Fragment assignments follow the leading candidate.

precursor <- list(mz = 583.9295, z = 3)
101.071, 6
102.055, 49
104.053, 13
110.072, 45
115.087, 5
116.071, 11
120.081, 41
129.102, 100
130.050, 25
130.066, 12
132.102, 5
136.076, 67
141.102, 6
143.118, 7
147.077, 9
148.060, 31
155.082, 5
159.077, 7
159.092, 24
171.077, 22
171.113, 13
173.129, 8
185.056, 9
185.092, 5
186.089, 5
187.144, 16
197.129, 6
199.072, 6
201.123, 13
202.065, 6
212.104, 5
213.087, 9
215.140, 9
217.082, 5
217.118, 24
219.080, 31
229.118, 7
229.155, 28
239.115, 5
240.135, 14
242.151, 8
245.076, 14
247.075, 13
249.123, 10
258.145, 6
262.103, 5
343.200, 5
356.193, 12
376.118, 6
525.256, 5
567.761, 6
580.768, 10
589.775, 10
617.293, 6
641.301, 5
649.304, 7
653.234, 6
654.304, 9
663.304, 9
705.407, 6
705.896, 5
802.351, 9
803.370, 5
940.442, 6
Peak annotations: 148.06 is y1 +E; 262.10 is y2 +N; 247.08 is b2 +DM; 376.12 is b3 +E; 617.29 is b5 +KI; 803.37 is b6 +W; 940.44 is b7 +H; 589.78 is b9^2+ +HT; 663.30 is b10^2+ +F; 130.05 is y1-H2O; 245.08 is y2-NH3; 580.77 is b9-H2O^2+; 654.30 is b10-H2O^2+; 219.08 is a2; 239.12 is internal-HT; 240.14 is internal-EK-H2O; 249.12 is internal-TF; 258.15 is internal-EK; 102.06 is imm(E); 104.05 is imm(M); 110.07 is imm(H); 120.08 is imm(F); 136.08 is imm(Y); 159.09 is imm(W)
Peptide matches: {"DMEKIWHHTFYNE": 0.99}
Chemical formula: C80H108N20O23S; Error: +2.8 ppm; Explained intensity: 51%; Backbone bonds with an ion: 9 of 12; Residues the ladder does not order: D1-M2, K4-I5, H8-T9

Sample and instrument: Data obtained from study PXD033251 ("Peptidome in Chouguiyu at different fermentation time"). Species sampled: Siniperca chuatsi. Conditions of this sample: material: fermented fish (Chouguiyu); treatment: spontaneous fermentation; time: 8 days fermentation; extract: peptide extract (0.01 M HCl, ethanol deproteinised). The peptides under study were measured in the absence of a protease digestion step. Instrument: Q Exactive HF (fragmentation by HCD).